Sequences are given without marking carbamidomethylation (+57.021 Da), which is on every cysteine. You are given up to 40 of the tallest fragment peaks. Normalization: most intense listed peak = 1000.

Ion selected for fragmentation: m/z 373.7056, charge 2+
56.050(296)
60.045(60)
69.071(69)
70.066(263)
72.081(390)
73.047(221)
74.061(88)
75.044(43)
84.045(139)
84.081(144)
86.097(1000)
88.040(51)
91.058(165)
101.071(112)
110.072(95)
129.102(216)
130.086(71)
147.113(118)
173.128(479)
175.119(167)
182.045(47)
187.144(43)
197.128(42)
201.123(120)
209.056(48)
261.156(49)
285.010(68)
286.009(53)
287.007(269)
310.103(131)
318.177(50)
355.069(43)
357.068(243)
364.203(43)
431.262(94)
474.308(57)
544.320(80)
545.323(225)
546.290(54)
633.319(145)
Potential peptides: {"ISDLGNK": "99%"}
Mods: none | Elemental formula: C31H55N9O12 | Theoretical neutral mass: 745.3970 Da | Explained intensity: 44% | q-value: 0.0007 | Organism: Mus musculus | Observed mass: 745.397 Da
Fragment ions:
56.050(296) unknown
60.045(60) S immonium
69.071(69) unknown
70.066(263) unknown
72.081(390) unknown
73.047(221) unknown
74.061(88) unknown
75.044(43) unknown
84.045(139) unknown
84.081(144) K-NH3 immonium
86.097(1000) L/I immonium
88.040(51) D immonium
91.058(165) unknown
101.071(112) unknown
110.072(95) unknown
129.102(216) y1-H2O
130.086(71) y1-NH3
147.113(118) y1
173.128(479) a2
175.119(167) unknown
182.045(47) unknown
187.144(43) unknown
197.128(42) unknown
201.123(120) b2
209.056(48) unknown
261.156(49) y2
285.010(68) unknown
286.009(53) unknown
287.007(269) unknown
310.103(131) unknown
318.177(50) y3
355.069(43) unknown
357.068(243) unknown
364.203(43) unknown
431.262(94) y4
474.308(57) unknown
544.320(80) unknown
545.323(225) unknown
546.290(54) y5
633.319(145) y6

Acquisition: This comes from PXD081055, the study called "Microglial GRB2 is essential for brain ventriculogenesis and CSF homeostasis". The analysed material came from Mus musculus. Proteins were cut into peptides with trypsin. Instrument = Q Exactive Plus; fragmentation = HCD.